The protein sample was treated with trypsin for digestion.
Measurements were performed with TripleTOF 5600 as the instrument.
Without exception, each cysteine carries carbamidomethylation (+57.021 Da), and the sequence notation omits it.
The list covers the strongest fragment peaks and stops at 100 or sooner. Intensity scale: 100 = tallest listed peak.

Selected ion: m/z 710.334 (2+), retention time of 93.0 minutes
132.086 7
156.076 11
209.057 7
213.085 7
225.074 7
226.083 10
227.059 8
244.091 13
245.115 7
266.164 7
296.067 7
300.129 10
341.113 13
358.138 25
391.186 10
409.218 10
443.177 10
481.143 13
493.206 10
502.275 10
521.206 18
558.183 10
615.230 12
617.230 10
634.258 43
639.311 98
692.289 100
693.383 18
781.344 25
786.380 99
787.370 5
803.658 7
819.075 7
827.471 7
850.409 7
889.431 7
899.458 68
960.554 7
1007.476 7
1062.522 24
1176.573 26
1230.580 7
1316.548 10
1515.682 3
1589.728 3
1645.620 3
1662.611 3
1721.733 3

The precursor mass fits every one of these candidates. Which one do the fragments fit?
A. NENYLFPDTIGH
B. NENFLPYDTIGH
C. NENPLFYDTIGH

Final answer: A, NENYLFPDTIGH. Compare the matched b and y ions: 10 for A, 5 for B and 5 for C.

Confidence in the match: 0.99
Assigned peaks:
156.076: y1+
639.311: y6+
786.380: y7+
899.458: y8+
1062.522: y9+
1176.573: y10+
244.091: b2+
358.138: b3+
521.206: b4+
781.344: b6+
409.218: y4-H2O+
226.083: b2-H2O+
341.113: b3-NH3+
493.206: a4+
213.085: int PD